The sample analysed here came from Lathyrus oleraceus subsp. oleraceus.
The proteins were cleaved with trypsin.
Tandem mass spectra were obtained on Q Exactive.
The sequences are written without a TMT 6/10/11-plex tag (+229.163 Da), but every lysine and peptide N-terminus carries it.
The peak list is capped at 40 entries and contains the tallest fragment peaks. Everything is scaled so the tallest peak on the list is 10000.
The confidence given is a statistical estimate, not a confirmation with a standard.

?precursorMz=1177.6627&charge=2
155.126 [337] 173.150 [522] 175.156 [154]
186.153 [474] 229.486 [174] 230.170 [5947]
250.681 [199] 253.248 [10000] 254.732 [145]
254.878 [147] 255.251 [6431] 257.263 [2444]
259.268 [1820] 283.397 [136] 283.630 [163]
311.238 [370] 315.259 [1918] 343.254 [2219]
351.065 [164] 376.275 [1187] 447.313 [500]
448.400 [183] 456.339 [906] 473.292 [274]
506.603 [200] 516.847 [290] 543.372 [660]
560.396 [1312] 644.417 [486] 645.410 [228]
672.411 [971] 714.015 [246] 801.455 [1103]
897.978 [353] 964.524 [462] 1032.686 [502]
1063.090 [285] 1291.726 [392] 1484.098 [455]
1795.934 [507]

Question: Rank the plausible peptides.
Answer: ILSEEYGWDKDLAK (secure, 99%)

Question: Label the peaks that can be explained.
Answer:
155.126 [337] [?] 173.150 [522] [?] 175.156 [154] [?]
186.153 [474] [?] 229.486 [174] [?] 230.170 [5947] [whole tag]
250.681 [199] [?] 253.248 [10000] [?] 254.732 [145] [?]
254.878 [147] [?] 255.251 [6431] [?] 257.263 [2444] [?]
259.268 [1820] [?] 283.397 [136] [?] 283.630 [163] [?]
311.238 [370] [?] 315.259 [1918] [a1+] 343.254 [2219] [b1+]
351.065 [164] [?] 376.275 [1187] [y1+] 447.313 [500] [y2+]
448.400 [183] [?] 456.339 [906] [b2+] 473.292 [274] [?]
506.603 [200] [?] 516.847 [290] [?] 543.372 [660] [b3+]
560.396 [1312] [y3+] 644.417 [486] [a4+] 645.410 [228] [?]
672.411 [971] [b4+] 714.015 [246] [?] 801.455 [1103] [b5+]
897.978 [353] [b11++] 964.524 [462] [b6+] 1032.686 [502] [y5+]
1063.090 [285] [?] 1291.726 [392] [?] 1484.098 [455] [?]
1795.934 [507] [?]

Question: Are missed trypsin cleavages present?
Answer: 1 missed: after K10.

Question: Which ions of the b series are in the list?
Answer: b1, b2, b3, b4, b5, b6 and b11.

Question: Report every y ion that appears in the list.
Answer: y1, y2, y3 and y5.